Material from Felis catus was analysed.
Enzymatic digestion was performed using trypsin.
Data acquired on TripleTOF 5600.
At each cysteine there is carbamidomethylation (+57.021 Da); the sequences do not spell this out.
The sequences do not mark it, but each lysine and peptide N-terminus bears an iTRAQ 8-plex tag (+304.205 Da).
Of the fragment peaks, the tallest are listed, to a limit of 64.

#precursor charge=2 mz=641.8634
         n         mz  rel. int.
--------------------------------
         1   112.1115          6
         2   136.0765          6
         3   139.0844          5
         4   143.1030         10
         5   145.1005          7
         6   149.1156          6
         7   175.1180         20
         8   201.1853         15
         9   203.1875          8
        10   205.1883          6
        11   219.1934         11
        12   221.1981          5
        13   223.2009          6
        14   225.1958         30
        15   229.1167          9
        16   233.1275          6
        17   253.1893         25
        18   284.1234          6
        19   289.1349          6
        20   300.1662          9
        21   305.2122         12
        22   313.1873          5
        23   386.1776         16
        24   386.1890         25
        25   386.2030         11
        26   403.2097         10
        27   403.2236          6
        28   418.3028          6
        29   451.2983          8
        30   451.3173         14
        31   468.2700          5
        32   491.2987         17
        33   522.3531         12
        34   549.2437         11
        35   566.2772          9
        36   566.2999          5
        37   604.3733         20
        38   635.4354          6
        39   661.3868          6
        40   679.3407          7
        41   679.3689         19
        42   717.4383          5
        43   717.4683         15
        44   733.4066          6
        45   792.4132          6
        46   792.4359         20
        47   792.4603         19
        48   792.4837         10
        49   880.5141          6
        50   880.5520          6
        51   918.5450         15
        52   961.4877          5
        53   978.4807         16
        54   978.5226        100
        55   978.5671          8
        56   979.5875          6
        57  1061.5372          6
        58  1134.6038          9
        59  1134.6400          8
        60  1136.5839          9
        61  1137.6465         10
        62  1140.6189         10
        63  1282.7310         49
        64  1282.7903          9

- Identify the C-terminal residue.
  Residue: arginine (R).

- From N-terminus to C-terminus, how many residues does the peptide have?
  Residue count: 7.

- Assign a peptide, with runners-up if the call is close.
  WLLYPMR, secure

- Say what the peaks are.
  m/z 136.0765: imm Y
m/z 175.1180: y1
m/z 289.1349: y2-17
m/z 305.2122: tag ion
m/z 386.1890: y3-17
m/z 403.2097: y3
m/z 491.2987: b1
m/z 549.2437: y4-17
m/z 566.2772: y4
m/z 604.3733: b2
m/z 679.3689: y5
m/z 717.4683: b3
m/z 792.4359: y6
m/z 880.5141: b4
m/z 1282.7310: p

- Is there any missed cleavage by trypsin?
  Missed cleavages: none.

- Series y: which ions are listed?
  y1, y3, y4, y5 and y6.

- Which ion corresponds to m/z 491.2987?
  m/z 491.2987 is due to b1, that is, the first residue (W), charge 1+.

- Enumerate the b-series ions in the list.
  b1, b2, b3 and b4.